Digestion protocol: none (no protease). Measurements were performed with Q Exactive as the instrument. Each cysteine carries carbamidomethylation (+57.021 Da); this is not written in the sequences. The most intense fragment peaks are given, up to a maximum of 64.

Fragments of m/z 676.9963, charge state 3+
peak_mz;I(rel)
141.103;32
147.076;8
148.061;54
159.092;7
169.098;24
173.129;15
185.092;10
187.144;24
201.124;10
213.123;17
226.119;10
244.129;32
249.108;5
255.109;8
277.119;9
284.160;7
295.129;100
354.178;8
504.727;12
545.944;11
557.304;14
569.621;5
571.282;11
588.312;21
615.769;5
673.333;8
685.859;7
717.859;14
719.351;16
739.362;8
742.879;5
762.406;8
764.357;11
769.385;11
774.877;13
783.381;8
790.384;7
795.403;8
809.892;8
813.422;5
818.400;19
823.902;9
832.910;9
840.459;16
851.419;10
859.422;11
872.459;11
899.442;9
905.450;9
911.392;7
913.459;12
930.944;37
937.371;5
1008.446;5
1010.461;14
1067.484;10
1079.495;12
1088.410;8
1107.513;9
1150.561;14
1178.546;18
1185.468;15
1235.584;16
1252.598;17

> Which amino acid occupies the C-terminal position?
That is glutamate (E).

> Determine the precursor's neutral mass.
Take the m/z, subtract 1.00728, multiply what remains by 3, and you get 2027.967 Da.

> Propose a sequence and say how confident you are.
APSEERVYM(ox)VGKANSVFE
Assignment confidence: 0.99
Alternative assignments: none

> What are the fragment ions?
* 295.129 = y2
* 148.061 = y1
* 930.944 = y16²⁺
* 141.103 = a2
* 169.098 = b2
* 818.400 = b15²⁺
* 1178.546 = b10
* 1235.584 = b11
* 717.859 = b13²⁺
* 1150.561 = a10
* 774.877 = b14²⁺
* 1079.495 = b9
* 859.422 = b16-NH3²⁺
* 769.385 = b7
* 185.092 = int(PS)
* 851.419 = y8
* 277.119 = y2-H2O
* 673.333 = b12-H2O²⁺
* 809.892 = b15-NH3²⁺

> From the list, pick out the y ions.
y1, y2, y8 and y16.

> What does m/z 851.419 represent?
Identity of m/z 851.419: y8 - the last 8 residues (GKANSVFE), charge 1+.

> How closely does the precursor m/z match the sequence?
Expected m/z 676.9947; deviation +2.4 ppm.